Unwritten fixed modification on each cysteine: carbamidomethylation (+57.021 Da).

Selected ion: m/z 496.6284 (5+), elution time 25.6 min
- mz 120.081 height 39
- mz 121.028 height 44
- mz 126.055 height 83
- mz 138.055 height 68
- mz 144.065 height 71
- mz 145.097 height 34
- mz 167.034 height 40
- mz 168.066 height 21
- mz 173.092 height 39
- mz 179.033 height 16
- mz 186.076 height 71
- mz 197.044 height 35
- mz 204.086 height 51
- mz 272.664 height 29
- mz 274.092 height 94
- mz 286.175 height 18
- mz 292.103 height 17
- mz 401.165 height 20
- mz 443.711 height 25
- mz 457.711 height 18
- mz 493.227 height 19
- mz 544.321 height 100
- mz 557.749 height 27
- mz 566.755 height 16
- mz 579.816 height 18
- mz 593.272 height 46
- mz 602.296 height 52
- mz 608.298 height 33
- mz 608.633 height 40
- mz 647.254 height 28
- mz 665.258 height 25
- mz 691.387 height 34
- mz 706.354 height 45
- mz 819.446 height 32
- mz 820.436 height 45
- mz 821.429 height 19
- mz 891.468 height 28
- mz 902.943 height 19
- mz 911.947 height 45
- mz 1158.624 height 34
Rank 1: not identified

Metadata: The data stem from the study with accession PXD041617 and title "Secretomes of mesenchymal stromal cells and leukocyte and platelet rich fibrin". Sampled organism(s): Homo sapiens. Conditioned media (48 h supplement-free culture or L-PRF), 3 kDa ultrafiltration, BCA assay, 10 µg protein trypsin digested; 0.5 µg peptides on Ultimate 3000 nano-LC with Orbitrap Exploris 480, label-free quantitation. Proteins were cut into peptides with trypsin. Fragmentation = HCD.